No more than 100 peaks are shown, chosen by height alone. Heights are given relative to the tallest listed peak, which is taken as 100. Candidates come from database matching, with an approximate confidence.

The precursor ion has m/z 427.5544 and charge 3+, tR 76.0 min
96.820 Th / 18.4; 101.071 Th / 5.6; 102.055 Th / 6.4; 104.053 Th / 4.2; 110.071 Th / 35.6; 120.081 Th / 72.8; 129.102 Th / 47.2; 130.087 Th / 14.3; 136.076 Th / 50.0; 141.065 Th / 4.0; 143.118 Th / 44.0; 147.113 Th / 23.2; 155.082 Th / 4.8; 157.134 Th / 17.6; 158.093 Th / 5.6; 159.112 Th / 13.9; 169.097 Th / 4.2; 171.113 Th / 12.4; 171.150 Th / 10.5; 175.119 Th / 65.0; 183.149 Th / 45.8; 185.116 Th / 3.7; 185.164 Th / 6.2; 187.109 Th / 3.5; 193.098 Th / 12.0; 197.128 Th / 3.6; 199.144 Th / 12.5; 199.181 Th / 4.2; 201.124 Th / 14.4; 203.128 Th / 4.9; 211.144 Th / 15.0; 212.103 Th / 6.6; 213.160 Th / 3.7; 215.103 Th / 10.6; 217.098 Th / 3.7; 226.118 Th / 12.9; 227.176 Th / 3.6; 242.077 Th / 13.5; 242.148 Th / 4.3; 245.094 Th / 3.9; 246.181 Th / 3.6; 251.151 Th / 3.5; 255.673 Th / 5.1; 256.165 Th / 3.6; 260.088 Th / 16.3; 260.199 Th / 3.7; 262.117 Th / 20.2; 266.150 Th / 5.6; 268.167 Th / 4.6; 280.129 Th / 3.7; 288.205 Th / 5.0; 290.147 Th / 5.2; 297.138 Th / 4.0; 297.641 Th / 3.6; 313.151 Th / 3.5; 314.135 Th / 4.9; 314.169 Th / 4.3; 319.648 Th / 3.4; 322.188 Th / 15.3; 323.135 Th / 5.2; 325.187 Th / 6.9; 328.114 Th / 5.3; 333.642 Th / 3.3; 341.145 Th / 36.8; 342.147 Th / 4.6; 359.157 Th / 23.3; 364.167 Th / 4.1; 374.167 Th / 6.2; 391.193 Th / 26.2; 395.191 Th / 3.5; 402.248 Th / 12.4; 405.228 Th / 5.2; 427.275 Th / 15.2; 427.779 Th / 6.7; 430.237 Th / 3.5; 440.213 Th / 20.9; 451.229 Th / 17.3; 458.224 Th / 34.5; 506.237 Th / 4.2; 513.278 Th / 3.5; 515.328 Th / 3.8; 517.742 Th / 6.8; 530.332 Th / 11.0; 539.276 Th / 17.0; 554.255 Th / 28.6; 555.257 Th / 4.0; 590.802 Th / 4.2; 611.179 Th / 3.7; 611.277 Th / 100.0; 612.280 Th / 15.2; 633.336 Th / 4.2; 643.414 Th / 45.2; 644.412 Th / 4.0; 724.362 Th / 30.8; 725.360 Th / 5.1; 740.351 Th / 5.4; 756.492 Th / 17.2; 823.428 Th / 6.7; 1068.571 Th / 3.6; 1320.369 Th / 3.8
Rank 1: DGSVVVLGYTDR, 0.99
Modifications: none
Intensity explained: 39%
Protein match: Outer membrane protein A (ompA, P0A911)
Location: 252-263
Protein's organism: Escherichia coli
Order not shown by the fragments: D1-S3
Ion assignments: 611.277 = y5; 175.119 = y1; 136.076 = imm. Y; 341.145 = b4-H2O; 458.224 = b5; 724.362 = y6; 554.255 = y4; 391.193 = y3; 359.157 = b4; 440.213 = b5-H2O; 539.276 = b6-H2O; 260.088 = b3; 612.280 = y5 13C; 242.077 = b3-H2O; 823.428 = y7; 374.167 = y3-NH3; 158.093 = y1-NH3; 290.147 = y2; 725.360 = y6 13C; 342.147 = b4-H2O 13C; 297.138 = y5-H2O++; 555.257 = y4 13C

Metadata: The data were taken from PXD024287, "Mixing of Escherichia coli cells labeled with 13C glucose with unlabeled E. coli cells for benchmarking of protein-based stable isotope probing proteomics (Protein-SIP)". Organism(s): Escherichia coli. Recorded for this sample: strain: K-12; material: cell pellet; medium: M9 minimal medium with glucose. The proteins were cleaved with trypsin. MS/MS on Q Exactive Plus, fragmentation by HCD.